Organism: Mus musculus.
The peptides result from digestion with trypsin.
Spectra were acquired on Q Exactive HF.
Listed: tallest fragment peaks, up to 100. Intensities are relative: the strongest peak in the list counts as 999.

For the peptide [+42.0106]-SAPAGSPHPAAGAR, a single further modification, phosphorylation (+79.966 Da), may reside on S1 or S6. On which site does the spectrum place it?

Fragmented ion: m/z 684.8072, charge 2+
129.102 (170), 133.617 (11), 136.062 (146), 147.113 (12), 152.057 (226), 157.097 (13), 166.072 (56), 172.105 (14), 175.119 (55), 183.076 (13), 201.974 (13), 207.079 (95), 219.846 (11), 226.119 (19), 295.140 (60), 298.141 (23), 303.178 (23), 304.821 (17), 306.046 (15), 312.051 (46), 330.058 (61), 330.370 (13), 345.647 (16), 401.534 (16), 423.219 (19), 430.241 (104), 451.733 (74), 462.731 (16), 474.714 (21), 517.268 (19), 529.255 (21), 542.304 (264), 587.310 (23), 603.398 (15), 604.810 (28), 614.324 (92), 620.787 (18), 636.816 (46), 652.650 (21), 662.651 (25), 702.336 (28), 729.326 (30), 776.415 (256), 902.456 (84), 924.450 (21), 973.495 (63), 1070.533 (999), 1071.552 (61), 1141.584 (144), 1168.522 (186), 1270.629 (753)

The modification is located at S6, i.e. [+42.0106]-SAPAGS[+79.9663]PHPAAGAR. The assignment to S6 agrees with b(3) at 298.141 and y(12) at 1168.522, while the assignment to S1 does not.

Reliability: near certain
Fragment matches: y(1) = 175.119; b(2)-H2O = 183.076; int PAG = 226.119; b(3) = 298.141; y(3) = 303.178; y(9)-H3PO4^2 = 423.219; y(10)-H3PO4^2 = 451.733; y(6) = 542.304; b(8)-H3PO4 = 729.326; y(8) = 776.415; y(10)-H3PO4 = 902.456; y(11)-H3PO4 = 973.495; y(13)-H3PO4 = 1141.584; y(12) = 1168.522